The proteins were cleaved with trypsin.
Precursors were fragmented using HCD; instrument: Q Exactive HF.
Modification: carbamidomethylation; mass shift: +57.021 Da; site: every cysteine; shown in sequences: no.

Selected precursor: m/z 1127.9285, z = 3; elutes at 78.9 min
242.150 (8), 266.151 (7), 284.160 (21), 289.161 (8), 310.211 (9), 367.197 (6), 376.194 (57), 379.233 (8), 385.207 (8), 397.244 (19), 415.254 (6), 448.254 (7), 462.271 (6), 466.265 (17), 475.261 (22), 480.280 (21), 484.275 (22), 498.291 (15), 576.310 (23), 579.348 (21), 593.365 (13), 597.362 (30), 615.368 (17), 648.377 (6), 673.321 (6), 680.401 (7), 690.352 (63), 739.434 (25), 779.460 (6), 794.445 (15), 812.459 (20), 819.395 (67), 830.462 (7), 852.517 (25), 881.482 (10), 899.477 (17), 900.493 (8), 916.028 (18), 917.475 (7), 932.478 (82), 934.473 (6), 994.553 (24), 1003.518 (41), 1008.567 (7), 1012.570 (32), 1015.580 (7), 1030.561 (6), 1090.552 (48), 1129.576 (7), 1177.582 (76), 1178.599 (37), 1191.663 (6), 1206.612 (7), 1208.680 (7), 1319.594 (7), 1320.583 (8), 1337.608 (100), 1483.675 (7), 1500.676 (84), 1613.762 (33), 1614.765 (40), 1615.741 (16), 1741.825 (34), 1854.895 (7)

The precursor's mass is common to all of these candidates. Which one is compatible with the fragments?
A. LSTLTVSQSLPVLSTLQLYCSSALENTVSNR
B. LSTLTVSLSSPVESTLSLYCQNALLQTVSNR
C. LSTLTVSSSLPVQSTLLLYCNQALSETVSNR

Which one? A, LSTLTVSQSLPVLSTLQLYCSSALENTVSNR. b and y ions matched to peaks: 18 for A, 6 for B and 6 for C.

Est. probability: 99%
Fragment matches: 242.150 is internal-LQ, 284.160 is b3-H2O, 289.161 is y2, 310.211 is internal-LPV, 376.194 is y3, 397.244 is b4-H2O, 415.254 is b4, 475.261 is y4, 498.291 is b5-H2O, 576.310 is y5, 597.362 is b6-H2O, 615.368 is b6, 673.321 is y6-NH3, 690.352 is y6, 812.459 is b8-H2O, 819.395 is y7, 830.462 is b8, 899.477 is b9-H2O, 932.478 is y8, 1003.518 is y9, 1012.570 is b10-H2O, 1090.552 is y10, 1177.582 is y11, 1208.680 is b12-H2O, 1319.594 is y12-H2O, 1320.583 is y12-NH3, 1337.608 is y12, 1500.676 is y13, 1613.762 is y14, 1614.765 is y14 iso1, 1741.825 is y15, 1854.895 is y16